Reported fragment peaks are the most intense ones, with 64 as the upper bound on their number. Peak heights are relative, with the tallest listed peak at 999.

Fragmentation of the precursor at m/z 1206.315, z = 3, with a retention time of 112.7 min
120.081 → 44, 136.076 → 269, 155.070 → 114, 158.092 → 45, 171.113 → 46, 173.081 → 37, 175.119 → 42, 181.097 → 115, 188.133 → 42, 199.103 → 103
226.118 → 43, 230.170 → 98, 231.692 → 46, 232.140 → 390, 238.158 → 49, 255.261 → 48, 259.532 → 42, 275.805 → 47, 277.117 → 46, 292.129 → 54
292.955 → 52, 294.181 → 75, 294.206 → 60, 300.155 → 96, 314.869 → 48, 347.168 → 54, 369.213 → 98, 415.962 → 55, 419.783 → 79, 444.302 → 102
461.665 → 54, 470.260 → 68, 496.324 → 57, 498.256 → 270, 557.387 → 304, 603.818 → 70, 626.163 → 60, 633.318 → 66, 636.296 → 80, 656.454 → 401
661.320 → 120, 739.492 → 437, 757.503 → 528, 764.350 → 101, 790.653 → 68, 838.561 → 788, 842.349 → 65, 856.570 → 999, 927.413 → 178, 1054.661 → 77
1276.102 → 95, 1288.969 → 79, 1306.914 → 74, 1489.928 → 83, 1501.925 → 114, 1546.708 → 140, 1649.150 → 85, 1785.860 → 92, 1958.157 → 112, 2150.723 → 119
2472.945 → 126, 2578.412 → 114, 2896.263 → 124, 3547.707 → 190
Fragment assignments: {"y1": 175.119, "y2": 232.140, "y3": 347.168, "y6": 636.296, "y7": 764.350, "y8": 927.413, "y13": 1546.708, "b2": 444.302, "b3": 557.387, "b4": 656.454, "b5": 757.503, "b6": 856.570, "b8": 1054.661, "b17": 1958.157, "y1-NH3": 158.092, "b5-H2O": 739.492, "b6-H2O": 838.561, "internal LG": 171.113, "internal FE": 277.117, "internal YQ": 292.129, "internal LGE": 300.155, "internal PTLG": 369.213, "internal PTLGE": 498.256, "internal PTLGEY": 661.320, "imm. F": 120.081, "imm. Y": 136.076, "whole tag": 230.170}
ID: (tmt)-TLLVTVPTLGEYISGAILFEETLYQSTTDGR - high, 90%
Modified residues: a TMT 6/10/11-plex tag on the N-terminus
Cleavages seen: 14 of 30
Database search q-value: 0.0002
Precursor neutral mass: 3615.923 Da
Order not fixed by the main ion series: T1-L2, P7-T8, L9-I17, F19-L23, S26-T28

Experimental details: The sample derives from Lathyrus oleraceus subsp. oleraceus. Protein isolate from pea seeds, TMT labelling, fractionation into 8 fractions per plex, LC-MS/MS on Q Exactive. Sample details: material: seed protein isolate. Digested with trypsin. The spectra were recorded on Q Exactive.